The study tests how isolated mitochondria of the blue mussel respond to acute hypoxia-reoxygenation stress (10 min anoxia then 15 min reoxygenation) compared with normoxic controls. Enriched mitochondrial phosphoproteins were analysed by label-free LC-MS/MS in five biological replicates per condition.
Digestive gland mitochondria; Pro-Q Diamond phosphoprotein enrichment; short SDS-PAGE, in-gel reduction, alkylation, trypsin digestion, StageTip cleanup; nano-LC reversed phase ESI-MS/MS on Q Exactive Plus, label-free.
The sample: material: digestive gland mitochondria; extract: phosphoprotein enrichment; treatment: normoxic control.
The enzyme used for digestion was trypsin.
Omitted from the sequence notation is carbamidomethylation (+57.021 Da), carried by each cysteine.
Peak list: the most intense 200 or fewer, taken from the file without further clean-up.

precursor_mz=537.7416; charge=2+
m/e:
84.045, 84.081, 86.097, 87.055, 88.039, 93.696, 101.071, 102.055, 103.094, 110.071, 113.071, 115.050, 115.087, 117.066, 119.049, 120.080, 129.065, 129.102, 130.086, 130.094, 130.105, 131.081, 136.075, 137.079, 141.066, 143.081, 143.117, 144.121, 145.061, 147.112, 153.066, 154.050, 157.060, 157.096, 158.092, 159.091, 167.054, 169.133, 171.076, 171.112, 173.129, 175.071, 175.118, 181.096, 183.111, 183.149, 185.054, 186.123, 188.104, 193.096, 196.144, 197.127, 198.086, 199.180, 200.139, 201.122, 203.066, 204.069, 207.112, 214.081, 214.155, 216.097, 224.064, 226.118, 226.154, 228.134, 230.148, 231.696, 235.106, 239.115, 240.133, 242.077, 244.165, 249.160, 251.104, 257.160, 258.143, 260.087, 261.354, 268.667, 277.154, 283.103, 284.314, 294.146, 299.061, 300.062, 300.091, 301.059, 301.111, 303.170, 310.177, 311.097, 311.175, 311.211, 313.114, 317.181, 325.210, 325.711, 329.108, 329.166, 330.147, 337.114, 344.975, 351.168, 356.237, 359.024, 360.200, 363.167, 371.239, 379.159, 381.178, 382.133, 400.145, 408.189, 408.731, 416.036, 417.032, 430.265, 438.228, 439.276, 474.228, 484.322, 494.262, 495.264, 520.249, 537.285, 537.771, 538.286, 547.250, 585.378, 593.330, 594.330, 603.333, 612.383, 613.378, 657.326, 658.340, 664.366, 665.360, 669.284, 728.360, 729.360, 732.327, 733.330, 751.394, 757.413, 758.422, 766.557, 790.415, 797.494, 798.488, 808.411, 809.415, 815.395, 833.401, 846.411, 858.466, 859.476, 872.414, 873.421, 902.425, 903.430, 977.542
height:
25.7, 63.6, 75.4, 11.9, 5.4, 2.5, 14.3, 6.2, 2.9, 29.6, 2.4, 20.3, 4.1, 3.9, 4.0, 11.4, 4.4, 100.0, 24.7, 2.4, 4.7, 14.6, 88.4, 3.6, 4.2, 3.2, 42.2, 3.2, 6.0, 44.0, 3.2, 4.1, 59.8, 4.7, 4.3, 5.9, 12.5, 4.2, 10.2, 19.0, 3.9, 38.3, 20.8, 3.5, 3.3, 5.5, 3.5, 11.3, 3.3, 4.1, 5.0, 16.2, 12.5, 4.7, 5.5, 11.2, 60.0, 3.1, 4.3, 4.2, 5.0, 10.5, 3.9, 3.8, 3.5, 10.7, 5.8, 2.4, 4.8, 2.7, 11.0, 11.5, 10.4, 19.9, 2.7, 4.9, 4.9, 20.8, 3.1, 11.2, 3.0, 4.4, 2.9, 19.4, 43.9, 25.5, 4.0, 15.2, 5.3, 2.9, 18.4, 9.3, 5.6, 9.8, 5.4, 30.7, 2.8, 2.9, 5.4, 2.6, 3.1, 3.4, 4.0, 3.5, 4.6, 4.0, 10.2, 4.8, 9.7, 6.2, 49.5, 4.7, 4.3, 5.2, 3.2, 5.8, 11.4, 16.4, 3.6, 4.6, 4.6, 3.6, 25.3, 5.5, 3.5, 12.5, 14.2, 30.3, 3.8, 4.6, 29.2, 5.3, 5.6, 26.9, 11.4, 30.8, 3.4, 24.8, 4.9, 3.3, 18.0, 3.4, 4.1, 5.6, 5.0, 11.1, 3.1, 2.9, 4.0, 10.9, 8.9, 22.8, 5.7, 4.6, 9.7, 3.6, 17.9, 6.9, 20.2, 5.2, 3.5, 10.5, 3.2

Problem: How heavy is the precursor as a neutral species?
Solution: M = (m/z − 1.00728) × 2 = 1073.469 Da.

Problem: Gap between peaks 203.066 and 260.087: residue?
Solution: The observed gap, 57.021, agrees with the residue mass of glycine (G), 57.021.

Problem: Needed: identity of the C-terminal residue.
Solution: K, lysine.

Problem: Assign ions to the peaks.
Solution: K-17 immonium (84.08) | L/I immonium (86.10) | D immonium (88.04) | y1-18 (129.10) | y1-17 (130.09) | y1-18 isotope (130.11) | Y immonium (136.08) | Y immonium isotope (137.08) | y1 (147.11) | a2 (175.07) | b2-18 (185.05) | int. GSA-18 (198.09) | b2 (203.07) | b2 isotope (204.07) | int. GSA (216.10) | y2-64 (230.15) | b3-18 (242.08) | b3 (260.09) | y2 (294.15) | y3-64 (317.18) | b4-18 (329.11) | y5(2+) (329.17) | y3-18 (363.17) | int. GSAY (379.16) | y3 (381.18) | b5-18 (400.15) | y4-64 (430.27) | y4 (494.26) | y4 isotope (495.26) | y5-64 (593.33) | y5-64 isotope (594.33) | y5 (657.33) | y6-64 (664.37) | y6 (728.36) | y6 isotope (729.36) | y7-64 (751.39) | y7 (815.40) | y8 (872.41) | y8 isotope (873.42)

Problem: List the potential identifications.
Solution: SDGSAYISM[Oxidation]K, firm

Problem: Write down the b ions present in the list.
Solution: b2 and b3.

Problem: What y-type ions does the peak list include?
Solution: y1, y2, y3, y4, y5, y6, y7 and y8.

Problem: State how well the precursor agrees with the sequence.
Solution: The theoretical value, m/z 537.7422, yields a relative error of -1.2 ppm.

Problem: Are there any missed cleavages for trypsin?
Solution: None present.